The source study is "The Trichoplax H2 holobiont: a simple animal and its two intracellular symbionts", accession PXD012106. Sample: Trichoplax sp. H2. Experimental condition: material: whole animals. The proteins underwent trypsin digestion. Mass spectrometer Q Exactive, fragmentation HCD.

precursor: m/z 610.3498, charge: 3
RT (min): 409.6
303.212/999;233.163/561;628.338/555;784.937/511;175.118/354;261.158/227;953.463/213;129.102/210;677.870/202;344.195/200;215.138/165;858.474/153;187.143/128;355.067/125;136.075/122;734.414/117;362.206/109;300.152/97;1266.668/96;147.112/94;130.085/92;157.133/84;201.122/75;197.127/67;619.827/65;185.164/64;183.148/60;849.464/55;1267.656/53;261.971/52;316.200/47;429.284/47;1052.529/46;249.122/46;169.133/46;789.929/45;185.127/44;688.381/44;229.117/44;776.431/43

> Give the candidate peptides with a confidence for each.
IFTLVPLLEDNRDKR
Assignment confidence: confident, 99%

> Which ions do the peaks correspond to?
[(175.118, "y1+"), (303.212, "y2+"), (688.381, "y5+"), (628.338, "y10++"), (677.870, "y11++"), (734.414, "y12++"), (784.937, "y13++"), (858.474, "y14++"), (261.158, "b2+"), (362.206, "b3+"), (619.827, "y10-NH3++"), (776.431, "y13-NH3++"), (849.464, "y14-H2O++"), (344.195, "b3-H2O+"), (233.163, "a2+"), (169.133, "int. VP-CO"), (187.143, "int. TL-CO"), (197.127, "int. VP"), (215.138, "int. TL"), (249.122, "int. FT")]

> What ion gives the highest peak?
Ion: y2+. m/z: 303.212. Corresponds to the last 2 residues (KR), charge 1+.

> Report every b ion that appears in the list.
b2 and b3.

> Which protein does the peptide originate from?
Arrestin C-terminal-like domain-containing protein (TRIADDRAFT_64255, B3S7M0, Trichoplax adhaerens), residues 290 to 304.